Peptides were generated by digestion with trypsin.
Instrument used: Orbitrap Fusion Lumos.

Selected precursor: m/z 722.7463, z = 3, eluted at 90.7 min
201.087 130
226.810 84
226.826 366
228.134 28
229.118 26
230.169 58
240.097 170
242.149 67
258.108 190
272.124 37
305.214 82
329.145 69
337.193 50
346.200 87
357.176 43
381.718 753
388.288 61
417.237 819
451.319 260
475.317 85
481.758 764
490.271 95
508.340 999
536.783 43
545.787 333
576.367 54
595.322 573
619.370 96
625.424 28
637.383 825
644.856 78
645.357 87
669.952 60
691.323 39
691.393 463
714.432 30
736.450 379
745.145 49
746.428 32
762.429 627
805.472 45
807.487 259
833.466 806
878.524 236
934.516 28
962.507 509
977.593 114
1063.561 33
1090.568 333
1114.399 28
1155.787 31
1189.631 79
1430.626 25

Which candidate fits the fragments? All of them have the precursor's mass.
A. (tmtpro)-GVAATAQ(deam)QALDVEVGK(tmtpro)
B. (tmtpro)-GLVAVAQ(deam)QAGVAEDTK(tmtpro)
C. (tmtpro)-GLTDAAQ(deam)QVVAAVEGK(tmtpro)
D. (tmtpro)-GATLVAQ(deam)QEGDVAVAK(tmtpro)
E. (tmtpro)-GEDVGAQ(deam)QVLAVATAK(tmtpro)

C, which is (tmtpro)-GLTDAAQ(deam)QVVAAVEGK(tmtpro).

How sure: high, 99%
Identified fragments: y(1) = 451.32; y(2) = 508.34; y(3) = 637.38; y(4) = 736.45; y(5) = 807.49; y(6) = 878.52; y(7) = 977.59; b(2) = 475.32; b(3) = 576.37; b(4) = 691.39; b(5) = 762.43; b(6) = 833.47; b(7) = 962.51; b(8) = 1090.57; b(9) = 1189.63; y(3)-18 = 619.37; a(6) = 805.47; a(7) = 934.52; internal AQ(deam) = 201.09; internal QV = 228.13; internal VE = 229.12; internal VAA = 242.15; internal Q(deam)Q = 258.11; internal AAQ(deam) = 272.12; internal AQ(deam)Q = 329.15; internal Q(deam)QV = 357.18; whole tag = 305.21